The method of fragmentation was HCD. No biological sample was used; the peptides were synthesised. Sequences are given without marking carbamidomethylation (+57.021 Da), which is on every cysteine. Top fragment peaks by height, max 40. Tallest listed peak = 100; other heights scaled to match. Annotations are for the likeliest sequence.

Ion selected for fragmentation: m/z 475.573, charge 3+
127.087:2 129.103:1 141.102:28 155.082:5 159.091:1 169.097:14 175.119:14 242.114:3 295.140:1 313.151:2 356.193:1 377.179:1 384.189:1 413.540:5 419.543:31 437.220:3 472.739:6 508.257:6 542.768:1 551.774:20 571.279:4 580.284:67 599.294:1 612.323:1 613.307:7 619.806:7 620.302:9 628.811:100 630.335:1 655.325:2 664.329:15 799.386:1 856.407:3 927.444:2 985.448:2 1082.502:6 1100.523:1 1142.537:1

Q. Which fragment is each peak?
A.
y_1 +R: 175.119
y_3 +SD: 377.179
y_5 +PR: 630.335
y_7++ +GW: 437.220
y_8++ +A: 472.739
y_9++ +A: 508.257
y_10++ +S: 551.774
y_11++ +G: 580.284
y_12++ +P: 628.811
y_12+++: 419.543
y_13++ +A: 664.329
b_2 +PA: 169.097
y_5-H2O: 612.323
y_5-NH3: 613.307
y_6-NH3: 799.386
y_7-NH3: 856.407
y_8-NH3: 927.444
y_10-H2O++: 542.768
y_11-NH3: 1142.537
y_11-H2O++: 571.279
y_12-H2O++: 619.806
y_12-NH3++: 620.302
y_13-H2O++: 655.325
a_2: 141.102
int(PG-CO): 127.087
int(PG): 155.082
int(PGS): 242.114
int(APGS): 313.151
int(PGSAA): 384.189
immonium W: 159.091

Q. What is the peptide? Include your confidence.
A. PAPGSAAGWPRSDR 99%